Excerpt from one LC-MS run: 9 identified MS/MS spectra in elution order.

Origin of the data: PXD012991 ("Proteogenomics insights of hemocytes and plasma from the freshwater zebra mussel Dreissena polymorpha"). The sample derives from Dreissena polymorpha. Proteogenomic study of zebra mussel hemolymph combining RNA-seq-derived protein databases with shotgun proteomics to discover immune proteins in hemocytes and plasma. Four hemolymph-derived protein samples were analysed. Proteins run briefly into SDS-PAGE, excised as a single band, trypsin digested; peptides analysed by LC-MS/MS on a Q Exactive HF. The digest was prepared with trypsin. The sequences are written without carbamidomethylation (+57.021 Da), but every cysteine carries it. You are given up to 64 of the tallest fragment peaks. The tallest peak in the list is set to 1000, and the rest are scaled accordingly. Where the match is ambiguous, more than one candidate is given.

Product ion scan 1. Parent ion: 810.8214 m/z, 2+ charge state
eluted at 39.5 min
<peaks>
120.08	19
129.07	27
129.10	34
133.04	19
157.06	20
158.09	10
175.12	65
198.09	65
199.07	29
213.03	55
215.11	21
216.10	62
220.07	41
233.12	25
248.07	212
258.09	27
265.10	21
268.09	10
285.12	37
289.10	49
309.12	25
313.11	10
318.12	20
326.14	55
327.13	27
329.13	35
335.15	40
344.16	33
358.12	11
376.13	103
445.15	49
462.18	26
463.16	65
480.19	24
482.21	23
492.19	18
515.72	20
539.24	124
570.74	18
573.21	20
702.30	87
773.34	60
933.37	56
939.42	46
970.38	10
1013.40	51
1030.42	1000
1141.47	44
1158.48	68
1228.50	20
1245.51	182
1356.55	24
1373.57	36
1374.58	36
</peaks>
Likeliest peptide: SCQSQPCAYGFCR (confidence 99%)
Elemental formula: C65H97N21O22S3
Source protein: Uncharacterized protein (DPMN_186528, A0A9D4DNF8)
Labelled peaks:
m/z 175.12: y1
m/z 335.15: y2
m/z 482.21: y3
m/z 539.24: y4
m/z 702.30: y5
m/z 773.34: y6
m/z 933.37: y7
m/z 1030.42: y8
m/z 515.72: y8^2
m/z 1158.48: y9
m/z 1245.51: y10
m/z 1373.57: y11
m/z 248.07: b2
m/z 376.13: b3
m/z 463.16: b4
m/z 158.09: y1-17
m/z 318.12: y2-17
m/z 1013.40: y8-17
m/z 1356.55: y11-17
m/z 358.12: b3-18
m/z 445.15: b4-18
m/z 573.21: b5-18
m/z 220.07: a2
m/z 198.09: internal QS-18
m/z 216.10: internal QS
m/z 258.09: internal PC
m/z 289.10: internal CQ
m/z 326.14: internal QSQ-18
m/z 329.13: internal PCA
m/z 344.16: internal QSQ
m/z 492.19: internal PCAY
m/z 120.08: Imm-F
m/z 133.04: Imm-C(cam)
m/z 1374.58: y11 isotope

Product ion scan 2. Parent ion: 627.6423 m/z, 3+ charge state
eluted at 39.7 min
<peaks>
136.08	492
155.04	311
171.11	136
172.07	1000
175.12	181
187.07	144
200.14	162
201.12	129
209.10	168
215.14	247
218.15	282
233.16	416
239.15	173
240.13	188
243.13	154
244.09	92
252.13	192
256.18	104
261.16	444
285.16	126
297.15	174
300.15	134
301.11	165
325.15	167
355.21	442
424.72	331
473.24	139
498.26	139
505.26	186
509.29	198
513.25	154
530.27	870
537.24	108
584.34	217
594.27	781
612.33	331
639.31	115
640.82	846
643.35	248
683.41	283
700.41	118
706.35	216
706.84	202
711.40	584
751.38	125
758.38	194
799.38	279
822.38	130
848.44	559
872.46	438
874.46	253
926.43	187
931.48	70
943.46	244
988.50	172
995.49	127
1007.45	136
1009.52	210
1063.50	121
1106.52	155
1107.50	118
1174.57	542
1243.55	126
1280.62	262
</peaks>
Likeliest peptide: VRPCVVYGGADIGSQM[+15.9949]R (confidence 99%)
Elemental formula: C78H129N25O25S2
Source protein: RNA helicase (DPMN_135998, A0A9D4JDD9)
Labelled peaks:
m/z 175.12: y1
m/z 537.24: y4
m/z 594.27: y5
m/z 822.38: y7
m/z 1007.45: y10
m/z 256.18: b2
m/z 513.25: b4
m/z 612.33: b5
m/z 711.40: b6
m/z 874.46: b7
m/z 931.48: b8
m/z 988.50: b9
m/z 530.27: b10^2
m/z 1174.57: b11
m/z 473.24: y4-64
m/z 643.35: y6-64
m/z 758.38: y7-64
m/z 943.46: y10-64
m/z 1106.52: y11-64
m/z 239.15: b2-17
m/z 584.34: a5
m/z 683.41: a6
m/z 244.09: internal GAD
m/z 300.15: internal ADI
m/z 301.11: internal GGAD
m/z 136.08: Imm-Y
Likely also present: GNLGEMPSSHGDVFVHAK, charge 3, m/z 627.97; its peaks: b2 172.07, y2 218.15, b3 285.16, y3 355.21, y6 700.41, y8 872.46, y9 1009.52

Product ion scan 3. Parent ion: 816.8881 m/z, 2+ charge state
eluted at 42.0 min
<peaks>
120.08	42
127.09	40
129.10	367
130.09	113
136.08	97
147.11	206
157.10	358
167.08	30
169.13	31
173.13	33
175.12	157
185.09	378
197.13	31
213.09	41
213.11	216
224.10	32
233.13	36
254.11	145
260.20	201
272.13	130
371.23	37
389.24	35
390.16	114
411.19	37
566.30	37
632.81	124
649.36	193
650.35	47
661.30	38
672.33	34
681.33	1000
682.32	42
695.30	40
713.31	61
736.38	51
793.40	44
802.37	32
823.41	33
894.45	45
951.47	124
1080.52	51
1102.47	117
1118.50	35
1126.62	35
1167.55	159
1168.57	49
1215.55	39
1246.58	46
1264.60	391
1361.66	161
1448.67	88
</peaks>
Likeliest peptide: SPSPPSEGTGSPYELK (confidence 99%)
Elemental formula: C71H109N17O27
Source protein: Integrin alpha-2 domain-containing protein (DPMN_058602, A0A9D4C2H5)
Labelled peaks:
m/z 147.11: y1
m/z 260.20: y2
m/z 389.24: y3
m/z 649.36: y5
m/z 736.38: y6
m/z 793.40: y7
m/z 894.45: y8
m/z 951.47: y9
m/z 1080.52: y10
m/z 1167.55: y11
m/z 1264.60: y12
m/z 632.81: y12^2
m/z 1361.66: y13
m/z 681.33: y13^2
m/z 1448.67: y14
m/z 185.09: b2
m/z 272.13: b3
m/z 129.10: y1-18
m/z 130.09: y1-17
m/z 371.23: y3-18
m/z 1246.58: y12-18
m/z 672.33: y13-18^2
m/z 167.08: b2-18
m/z 254.11: b3-18
m/z 157.10: a2
m/z 390.16: internal PYE
m/z 411.19: internal PPSE
m/z 136.08: Imm-Y

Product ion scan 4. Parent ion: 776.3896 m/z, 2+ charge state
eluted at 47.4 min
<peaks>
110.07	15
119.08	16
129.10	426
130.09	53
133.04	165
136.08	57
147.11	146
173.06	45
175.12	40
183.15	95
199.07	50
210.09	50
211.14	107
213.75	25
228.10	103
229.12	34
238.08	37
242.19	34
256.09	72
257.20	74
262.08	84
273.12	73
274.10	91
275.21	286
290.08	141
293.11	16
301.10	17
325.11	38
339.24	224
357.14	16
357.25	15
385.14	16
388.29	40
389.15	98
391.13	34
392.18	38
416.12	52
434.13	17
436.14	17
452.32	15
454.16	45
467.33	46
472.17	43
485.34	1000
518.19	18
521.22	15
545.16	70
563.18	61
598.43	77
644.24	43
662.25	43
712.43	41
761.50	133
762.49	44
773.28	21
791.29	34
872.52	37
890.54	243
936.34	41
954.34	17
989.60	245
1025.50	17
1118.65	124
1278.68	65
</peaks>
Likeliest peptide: DGTCEVEYIPIKK (confidence 99%)
Elemental formula: C68H110N16O23S
Source protein: Uncharacterized protein (DPMN_118122, A0A9D4JN80)
Labelled peaks:
m/z 147.11: y1
m/z 275.21: y2
m/z 388.29: y3
m/z 485.34: y4
m/z 598.43: y5
m/z 761.50: y6
m/z 890.54: y7
m/z 989.60: y8
m/z 1118.65: y9
m/z 1278.68: y10
m/z 173.06: b2
m/z 274.10: b3
m/z 434.13: b4
m/z 563.18: b5
m/z 662.25: b6
m/z 791.29: b7
m/z 129.10: y1-18
m/z 130.09: y1-17
m/z 257.20: y2-18
m/z 467.33: y4-18
m/z 872.52: y7-18
m/z 256.09: b3-18
m/z 416.12: b4-18
m/z 545.16: b5-18
m/z 644.24: b6-18
m/z 773.28: b7-18
m/z 936.34: b8-18
m/z 183.15: internal IP-28
m/z 211.14: internal IP
m/z 229.12: internal EV
m/z 242.19: internal IK
m/z 262.08: internal TC
m/z 290.08: internal CE
m/z 293.11: internal EY
m/z 339.24: internal PIK
m/z 389.15: internal CEV
m/z 391.13: internal TCE
m/z 392.18: internal VEY
m/z 452.32: internal IPIK
m/z 518.19: internal CEVE
m/z 133.04: Imm-C(cam)
m/z 136.08: Imm-Y

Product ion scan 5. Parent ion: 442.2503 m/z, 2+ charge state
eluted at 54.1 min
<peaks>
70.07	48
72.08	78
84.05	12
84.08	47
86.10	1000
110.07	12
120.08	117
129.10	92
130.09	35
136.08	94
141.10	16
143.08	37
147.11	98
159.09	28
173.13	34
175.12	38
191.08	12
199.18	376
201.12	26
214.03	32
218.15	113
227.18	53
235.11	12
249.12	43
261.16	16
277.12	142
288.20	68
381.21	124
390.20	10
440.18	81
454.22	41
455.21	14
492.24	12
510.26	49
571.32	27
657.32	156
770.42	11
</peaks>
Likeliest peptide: LIFEYAK (confidence 99%)
Elemental formula: C44H66N8O11
Source protein: CNH domain-containing protein (DPMN_102057, A0A9D4LKJ9)
Labelled peaks:
m/z 147.11: y1
m/z 218.15: y2
m/z 381.21: y3
m/z 510.26: y4
m/z 657.32: y5
m/z 227.18: b2
m/z 129.10: y1-18
m/z 130.09: y1-17
m/z 201.12: y2-17
m/z 492.24: y4-18
m/z 199.18: a2
m/z 235.11: internal YA
m/z 249.12: internal FE-28
m/z 261.16: internal IF
m/z 277.12: internal FE
m/z 390.20: internal IFE
m/z 440.18: internal FEY
m/z 84.05: Imm-E-18
m/z 84.08: Imm-K-17
m/z 86.10: Imm-L/I
m/z 120.08: Imm-F
m/z 136.08: Imm-Y

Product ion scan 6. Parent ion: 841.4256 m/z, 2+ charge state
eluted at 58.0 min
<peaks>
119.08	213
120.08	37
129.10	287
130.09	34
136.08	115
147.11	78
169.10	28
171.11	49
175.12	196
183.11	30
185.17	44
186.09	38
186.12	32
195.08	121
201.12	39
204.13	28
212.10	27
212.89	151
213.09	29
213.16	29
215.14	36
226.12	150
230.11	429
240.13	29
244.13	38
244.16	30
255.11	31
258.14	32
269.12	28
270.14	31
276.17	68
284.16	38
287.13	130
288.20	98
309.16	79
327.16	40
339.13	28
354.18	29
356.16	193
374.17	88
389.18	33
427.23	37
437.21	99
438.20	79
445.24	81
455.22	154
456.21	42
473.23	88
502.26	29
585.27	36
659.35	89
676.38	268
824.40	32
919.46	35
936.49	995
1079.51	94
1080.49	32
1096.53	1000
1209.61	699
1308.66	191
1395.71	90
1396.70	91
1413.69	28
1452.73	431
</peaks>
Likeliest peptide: TQGSVICPYPQYIR (confidence 99%)
Elemental formula: C75H116N20O22S
Source protein: SUEL-type lectin domain-containing protein (DPMN_096339, A0A9D4L9P8)
Labelled peaks:
m/z 175.12: y1
m/z 288.20: y2
m/z 676.38: y5
m/z 936.49: y7
m/z 1096.53: y8
m/z 1209.61: y9
m/z 1395.71: y11
m/z 1452.73: y12
m/z 230.11: b2
m/z 287.13: b3
m/z 374.17: b4
m/z 473.23: b5
m/z 659.35: y5-17
m/z 919.46: y7-17
m/z 1079.51: y8-17
m/z 212.10: b2-18
m/z 213.09: b2-17
m/z 269.12: b3-18
m/z 356.16: b4-18
m/z 455.22: b5-18
m/z 456.21: b5-17
m/z 445.24: a5
m/z 185.17: internal VI-28
m/z 186.09: internal QG
m/z 213.16: internal VI
m/z 226.12: internal PQ
m/z 244.13: internal GSV
m/z 389.18: internal YPQ
m/z 502.26: internal PQYI
m/z 136.08: Imm-Y
m/z 1396.70: y11 isotope

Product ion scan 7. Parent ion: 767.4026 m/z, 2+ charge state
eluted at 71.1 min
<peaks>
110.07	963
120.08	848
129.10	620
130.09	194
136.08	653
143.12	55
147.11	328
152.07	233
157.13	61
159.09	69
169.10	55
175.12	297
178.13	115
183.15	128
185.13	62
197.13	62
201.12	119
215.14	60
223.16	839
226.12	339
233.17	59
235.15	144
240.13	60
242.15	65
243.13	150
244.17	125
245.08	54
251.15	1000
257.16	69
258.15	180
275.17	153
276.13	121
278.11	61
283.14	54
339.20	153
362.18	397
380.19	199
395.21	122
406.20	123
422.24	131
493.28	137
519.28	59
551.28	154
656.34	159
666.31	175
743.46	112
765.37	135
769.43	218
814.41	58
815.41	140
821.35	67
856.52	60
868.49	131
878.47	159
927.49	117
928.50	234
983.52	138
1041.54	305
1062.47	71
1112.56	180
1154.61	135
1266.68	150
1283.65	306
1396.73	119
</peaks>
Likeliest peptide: HLELYLVDEFQK (confidence 99%)
Elemental formula: C72H108N16O21
Source protein: Vacuolar protein sorting-associated protein 35 (DPMN_092292, A0A9D4L1Z8)
Labelled peaks:
m/z 147.11: y1
m/z 275.17: y2
m/z 422.24: y3
m/z 551.28: y4
m/z 666.31: y5
m/z 765.37: y6
m/z 878.47: y7
m/z 1041.54: y8
m/z 1154.61: y9
m/z 1283.65: y10
m/z 1396.73: y11
m/z 251.15: b2
m/z 380.19: b3
m/z 493.28: b4
m/z 656.34: b5
m/z 769.43: b6
m/z 868.49: b7
m/z 983.52: b8
m/z 1112.56: b9
m/z 129.10: y1-18
m/z 130.09: y1-17
m/z 257.16: y2-18
m/z 258.15: y2-17
m/z 362.18: b3-18
m/z 223.16: a2
m/z 215.14: internal LE-28
m/z 243.13: internal LE
m/z 245.08: internal DE
m/z 276.13: internal FQ
m/z 406.20: internal ELY
m/z 519.28: internal LELY
m/z 110.07: Imm-H
m/z 120.08: Imm-F
m/z 136.08: Imm-Y

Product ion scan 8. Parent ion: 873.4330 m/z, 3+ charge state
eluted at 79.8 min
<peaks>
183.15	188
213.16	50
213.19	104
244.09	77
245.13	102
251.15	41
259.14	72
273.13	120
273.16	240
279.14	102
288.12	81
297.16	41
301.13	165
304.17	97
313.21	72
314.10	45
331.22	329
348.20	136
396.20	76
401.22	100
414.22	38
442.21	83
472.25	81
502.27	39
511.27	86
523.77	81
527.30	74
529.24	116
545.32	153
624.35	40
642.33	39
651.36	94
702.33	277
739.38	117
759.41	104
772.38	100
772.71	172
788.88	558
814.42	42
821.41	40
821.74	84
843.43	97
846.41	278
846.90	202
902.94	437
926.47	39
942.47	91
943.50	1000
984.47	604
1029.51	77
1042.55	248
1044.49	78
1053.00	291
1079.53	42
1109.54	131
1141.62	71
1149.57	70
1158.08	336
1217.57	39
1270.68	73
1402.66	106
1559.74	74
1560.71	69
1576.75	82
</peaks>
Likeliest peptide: GVFPIHYIDGVMNEWTVDVDRR (confidence 99%)
Elemental formula: C118H176N32O34S
Source protein: Pyruvate kinase (DPMN_181123, A0A9D4I507)
Labelled peaks:
m/z 331.22: y2
m/z 545.32: y4
m/z 273.16: y4^2
m/z 759.41: y6
m/z 523.77: y8^2
m/z 1576.75: y13
m/z 788.88: y13^2
m/z 846.41: y14^2
m/z 902.94: y15^2
m/z 984.47: y16^2
m/z 1053.00: y17^2
m/z 1109.54: y18^2
m/z 1158.08: y19^2
m/z 772.38: y19^3
m/z 821.41: y20^3
m/z 304.17: b3
m/z 401.22: b4
m/z 651.36: b6
m/z 814.42: b7
m/z 313.21: y2-18
m/z 527.30: y4-18
m/z 642.33: y5-18
m/z 843.43: y7-17
m/z 1029.51: y8-17
m/z 1402.66: y11-18
m/z 702.33: y11-17^2
m/z 1559.74: y13-17
m/z 1044.49: y17-17^2
m/z 1149.57: y19-17^2
m/z 244.09: internal NE
m/z 245.13: internal FP
m/z 251.15: internal IH
m/z 273.13: internal HY-28
m/z 301.13: internal HY
m/z 348.20: internal PIH
m/z 414.22: internal IHY
m/z 511.27: internal PIHY
m/z 529.24: internal HYID
m/z 624.35: internal PIHYI
m/z 739.38: internal PIHYID
m/z 772.71: y19^3 isotope
m/z 821.74: y20^3 isotope

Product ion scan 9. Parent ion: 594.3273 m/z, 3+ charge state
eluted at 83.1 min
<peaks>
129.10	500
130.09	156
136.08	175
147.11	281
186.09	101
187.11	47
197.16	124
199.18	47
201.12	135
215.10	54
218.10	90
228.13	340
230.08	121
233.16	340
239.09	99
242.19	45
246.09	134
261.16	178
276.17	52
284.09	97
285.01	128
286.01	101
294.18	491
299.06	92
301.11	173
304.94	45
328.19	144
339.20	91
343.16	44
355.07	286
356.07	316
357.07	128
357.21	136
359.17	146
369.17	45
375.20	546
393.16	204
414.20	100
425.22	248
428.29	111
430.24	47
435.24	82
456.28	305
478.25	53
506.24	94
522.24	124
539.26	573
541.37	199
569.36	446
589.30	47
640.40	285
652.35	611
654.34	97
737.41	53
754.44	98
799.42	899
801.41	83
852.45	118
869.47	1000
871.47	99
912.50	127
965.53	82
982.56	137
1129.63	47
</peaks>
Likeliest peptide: KLDVLANDLFINMFK (confidence 99%)
Elemental formula: C83H133N19O22S
Labelled peaks:
m/z 147.11: y1
m/z 294.18: y2
m/z 425.22: y3
m/z 539.26: y4
m/z 652.35: y5
m/z 799.42: y6
m/z 912.50: y7
m/z 242.19: b2
m/z 357.21: b3
m/z 456.28: b4
m/z 569.36: b5
m/z 640.40: b6
m/z 754.44: b7
m/z 869.47: b8
m/z 435.24: b8^2
m/z 982.56: b9
m/z 1129.63: b10
m/z 129.10: y1-18
m/z 130.09: y1-17
m/z 276.17: y2-18
m/z 522.24: y4-17
m/z 654.34: y11-18^2
m/z 339.20: b3-18
m/z 737.41: b7-17
m/z 852.45: b8-17
m/z 965.53: b9-17
m/z 428.29: a4
m/z 541.37: a5
m/z 186.09: internal AN
m/z 187.11: internal DV-28
m/z 215.10: internal DV
m/z 218.10: internal NM-28
m/z 228.13: internal IN
m/z 230.08: internal ND
m/z 233.16: internal LF-28
m/z 246.09: internal NM
m/z 261.16: internal LF
m/z 301.11: internal AND
m/z 328.19: internal LDV
m/z 343.16: internal NDL
m/z 359.17: internal INM
m/z 375.20: internal FIN
m/z 393.16: internal NMF
m/z 414.20: internal LAND
m/z 506.24: internal FINM